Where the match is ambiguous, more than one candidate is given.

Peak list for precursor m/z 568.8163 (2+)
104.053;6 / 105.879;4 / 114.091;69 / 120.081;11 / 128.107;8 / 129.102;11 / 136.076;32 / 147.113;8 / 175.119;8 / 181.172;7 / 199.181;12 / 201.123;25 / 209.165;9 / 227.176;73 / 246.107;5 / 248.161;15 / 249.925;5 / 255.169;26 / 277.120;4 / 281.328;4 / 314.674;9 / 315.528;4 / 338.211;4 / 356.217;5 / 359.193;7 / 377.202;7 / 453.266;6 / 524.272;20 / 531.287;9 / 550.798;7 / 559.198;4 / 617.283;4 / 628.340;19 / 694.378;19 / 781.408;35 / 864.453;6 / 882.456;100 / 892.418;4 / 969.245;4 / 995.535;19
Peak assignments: y1 +K at 147.113 | y2 +T at 248.161 | y3 +E at 377.202 | y4 +F at 524.272 | y6 +GI at 694.378 | y7 +S at 781.408 | y8 +T at 882.456 | y9 +L at 995.535 | b2 +(ac)-VL at 255.169 | b3 +T at 356.217 | y1-18 at 129.102 | y3-18 at 359.193 | y8-18 at 864.453 | b3-18 at 338.211 | a1 at 114.091 | a2 at 227.176 | int(TSG) at 246.107 | int(FE) at 277.120 | imm F at 120.081
Assignment: (ac)-VLTSGIFETK
Confidence in the match: 99%
Modified residues: acetylation on the N-terminus; Calculated mass: 1135.6125 Da; Bonds covered: 8 of 9; Residues the ladder does not order: G5-I6

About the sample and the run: Sample: Homo sapiens. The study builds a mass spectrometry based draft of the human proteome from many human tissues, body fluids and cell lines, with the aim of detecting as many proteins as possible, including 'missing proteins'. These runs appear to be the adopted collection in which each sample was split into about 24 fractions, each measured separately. Enzyme used for proteolysis: trypsin. Fragmentation: HCD.